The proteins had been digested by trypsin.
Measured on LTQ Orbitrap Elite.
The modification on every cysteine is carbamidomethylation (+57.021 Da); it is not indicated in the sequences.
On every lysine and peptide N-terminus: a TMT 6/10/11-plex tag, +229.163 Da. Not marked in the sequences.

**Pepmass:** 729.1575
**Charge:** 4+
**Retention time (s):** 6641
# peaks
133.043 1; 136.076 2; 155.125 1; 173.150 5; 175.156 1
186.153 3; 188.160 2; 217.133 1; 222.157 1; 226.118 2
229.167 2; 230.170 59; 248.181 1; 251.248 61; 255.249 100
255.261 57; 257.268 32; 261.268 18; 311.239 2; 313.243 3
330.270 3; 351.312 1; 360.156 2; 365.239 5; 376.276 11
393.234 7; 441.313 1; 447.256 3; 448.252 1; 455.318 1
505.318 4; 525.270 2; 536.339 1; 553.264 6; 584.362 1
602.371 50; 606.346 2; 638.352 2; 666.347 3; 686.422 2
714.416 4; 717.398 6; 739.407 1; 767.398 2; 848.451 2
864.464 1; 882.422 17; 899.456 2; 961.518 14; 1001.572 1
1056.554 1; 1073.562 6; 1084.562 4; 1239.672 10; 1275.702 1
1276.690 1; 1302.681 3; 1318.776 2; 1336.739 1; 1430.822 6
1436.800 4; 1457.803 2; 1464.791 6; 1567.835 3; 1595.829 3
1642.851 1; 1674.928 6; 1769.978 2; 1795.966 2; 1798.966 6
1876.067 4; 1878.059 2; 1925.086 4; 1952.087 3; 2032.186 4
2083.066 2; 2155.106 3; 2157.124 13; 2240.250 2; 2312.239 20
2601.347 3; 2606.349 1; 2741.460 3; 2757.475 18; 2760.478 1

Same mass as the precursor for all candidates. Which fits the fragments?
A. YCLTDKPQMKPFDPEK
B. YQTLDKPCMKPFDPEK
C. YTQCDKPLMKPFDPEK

Candidate A, YCLTDKPQMKPFDPEK.

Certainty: 99%
Annotation:
ion	m/z
tag ion	230.17
y3	602.37
b13	2312.24
b5	882.42
y6	961.52
y1	376.28
b6	1239.67
b1	393.23
b8	1464.79
y4	717.40
y10	1674.93
b2	553.26
a1	365.24
int KPQM	714.42
y2	505.32
a8	1436.80
y11	2032.19
a9	1567.84
b3	666.35
b9	1595.83
b4	767.40
a3	638.35
y7	1318.78
int PFD	360.16
a2	525.27
Imm-Y	136.08
b7	1336.74
Imm-C(cam)	133.04
y3-H2O	584.36
y5	864.46